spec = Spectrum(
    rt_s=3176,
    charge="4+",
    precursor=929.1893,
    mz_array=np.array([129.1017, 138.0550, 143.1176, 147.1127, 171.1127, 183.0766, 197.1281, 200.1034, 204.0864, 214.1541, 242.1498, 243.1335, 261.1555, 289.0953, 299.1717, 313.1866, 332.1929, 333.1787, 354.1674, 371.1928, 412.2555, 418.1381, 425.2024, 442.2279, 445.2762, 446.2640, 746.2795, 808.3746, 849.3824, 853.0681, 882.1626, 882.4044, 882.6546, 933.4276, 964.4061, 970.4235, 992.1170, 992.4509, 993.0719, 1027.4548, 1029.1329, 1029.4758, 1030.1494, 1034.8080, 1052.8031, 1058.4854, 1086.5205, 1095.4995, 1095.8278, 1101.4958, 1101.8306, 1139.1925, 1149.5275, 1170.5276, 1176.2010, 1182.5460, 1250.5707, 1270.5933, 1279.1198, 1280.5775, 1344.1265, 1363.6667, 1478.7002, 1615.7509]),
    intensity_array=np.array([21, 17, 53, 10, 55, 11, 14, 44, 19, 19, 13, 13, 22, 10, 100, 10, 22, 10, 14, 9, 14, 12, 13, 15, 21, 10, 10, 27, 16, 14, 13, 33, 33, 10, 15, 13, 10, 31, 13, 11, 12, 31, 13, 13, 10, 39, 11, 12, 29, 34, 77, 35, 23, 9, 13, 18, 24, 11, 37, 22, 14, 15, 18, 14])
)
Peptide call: VAQLEAQC(+57.02)QEPC(+57.02)KDTVQIHDITGKDC(+57.02)Q(+0.98)DIANK [more likely than not, 80%] or VAQLEAQC(+57.02)QEPC(+57.02)KDTVQIHDITGKDC(+57.02)QDIAN(+0.98)K [less likely, 15%]
These differ only in where the modification sits.
Protein's organism: Homo sapiens
Identified fragments (best match):
- y1-18, 129.1017
- a2, 143.1176
- y1, 147.1127
- b2, 171.1127
- int(AQ), 200.1034
- int(QL-28), 214.1541
- int(QL), 242.1498
- int(LE), 243.1335
- y2, 261.1555
- int(QC(+57.02)), 289.0953
- b3, 299.1717
- int(AQL), 313.1866
- y3, 332.1929
- int(QLE), 371.1928
- b4, 412.2555
- int(C(+57.02)QE), 418.1381
- int(AQLE), 442.2279
- y4, 445.2762
- y14^2+, 808.3746
- y7, 849.3824
- y22^3+, 853.0681
- b8-18, 882.4044
- y8, 964.4061
- y25^3+, 992.1170
- y25^3+ isotope, 992.4509
- y26^3+, 1034.8080
- y27^3+, 1058.4854
- y19^2+, 1086.5205
- y28^3+, 1101.4958
- y28^3+ isotope, 1101.8306
- y29^3+, 1139.1925
- y10, 1149.5275
- y11, 1250.5707
- y22-17^2+, 1270.5933
- y22^2+, 1279.1198
- y12, 1363.6667
- y13, 1478.7002
- y14, 1615.7509

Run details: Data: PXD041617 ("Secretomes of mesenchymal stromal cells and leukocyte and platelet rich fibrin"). The sample under study is from Homo sapiens. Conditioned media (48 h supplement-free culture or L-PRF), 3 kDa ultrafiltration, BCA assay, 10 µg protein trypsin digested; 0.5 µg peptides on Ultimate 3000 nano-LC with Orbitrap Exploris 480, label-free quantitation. Digestion: trypsin. Fragmentation: HCD.